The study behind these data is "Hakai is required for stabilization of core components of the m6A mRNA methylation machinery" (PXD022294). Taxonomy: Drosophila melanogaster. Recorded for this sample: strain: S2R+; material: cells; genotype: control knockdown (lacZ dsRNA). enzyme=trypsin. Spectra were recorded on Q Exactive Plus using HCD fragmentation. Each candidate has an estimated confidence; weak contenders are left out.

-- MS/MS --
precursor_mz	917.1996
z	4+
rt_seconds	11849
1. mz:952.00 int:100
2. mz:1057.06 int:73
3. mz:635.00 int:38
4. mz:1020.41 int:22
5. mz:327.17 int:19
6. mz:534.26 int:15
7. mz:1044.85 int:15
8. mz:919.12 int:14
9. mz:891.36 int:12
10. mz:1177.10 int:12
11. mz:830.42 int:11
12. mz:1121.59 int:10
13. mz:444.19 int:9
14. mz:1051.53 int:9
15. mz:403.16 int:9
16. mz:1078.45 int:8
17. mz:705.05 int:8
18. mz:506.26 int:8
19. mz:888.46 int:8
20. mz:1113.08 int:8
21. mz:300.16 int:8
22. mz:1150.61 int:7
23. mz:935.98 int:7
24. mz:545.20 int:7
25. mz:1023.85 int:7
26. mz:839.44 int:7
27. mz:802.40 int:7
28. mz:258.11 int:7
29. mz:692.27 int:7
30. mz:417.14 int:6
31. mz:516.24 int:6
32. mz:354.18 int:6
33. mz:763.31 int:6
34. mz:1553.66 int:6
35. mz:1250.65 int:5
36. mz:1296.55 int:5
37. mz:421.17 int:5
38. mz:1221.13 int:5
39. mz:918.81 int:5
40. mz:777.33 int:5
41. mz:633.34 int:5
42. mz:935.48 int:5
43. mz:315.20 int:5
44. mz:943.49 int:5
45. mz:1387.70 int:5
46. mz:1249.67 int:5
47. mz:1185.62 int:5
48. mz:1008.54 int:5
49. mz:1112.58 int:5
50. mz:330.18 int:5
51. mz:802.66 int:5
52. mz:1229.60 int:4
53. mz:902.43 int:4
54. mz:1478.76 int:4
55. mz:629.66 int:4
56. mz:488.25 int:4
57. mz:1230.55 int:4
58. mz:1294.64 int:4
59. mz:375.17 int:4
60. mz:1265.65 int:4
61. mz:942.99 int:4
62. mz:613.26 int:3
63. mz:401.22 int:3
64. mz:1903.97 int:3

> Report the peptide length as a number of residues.
33 residues in total.

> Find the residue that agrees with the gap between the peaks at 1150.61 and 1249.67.
Difference 99.06, in line with valine (V) (residue mass 99.07).

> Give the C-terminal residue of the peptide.
That is lysine (K).

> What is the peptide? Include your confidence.
IADSFPGM(+15.99)DQFAQEPIPQQATQVVYHDLAHAPK (99%)

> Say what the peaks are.
258.11 int. QE, 300.16 b3, 315.20 y3, 354.18 int. PQQ, 417.14 int. PGM(+15.99)D, 421.17 int. ADSF, 506.26 a5, 516.24 b5-H2O, 534.26 b5, 545.20 int. PGM(+15.99)DQ, 635.00 y17³⁺, 692.27 int. PGM(+15.99)DQF, 705.05 y19³⁺, 839.44 y15²⁺, 888.46 y8, 942.99 y17-H2O²⁺, 943.49 y17-NH3²⁺, 952.00 y17²⁺, 1008.54 y18²⁺, 1044.85 y28³⁺, 1051.53 y9, 1057.06 y19²⁺, 1078.45 b10, 1112.58 y20-H2O²⁺, 1113.08 y20-NH3²⁺, 1121.59 y20²⁺, 1150.61 y10, 1177.10 y21-NH3²⁺, 1185.62 y21²⁺, 1221.13 y22²⁺, 1249.67 y11, 1296.55 b12, 1553.66 b14

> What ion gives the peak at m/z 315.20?
Peak at m/z 315.20, assigned y3: the last 3 residues (APK), charge 1+.

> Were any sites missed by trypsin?
None.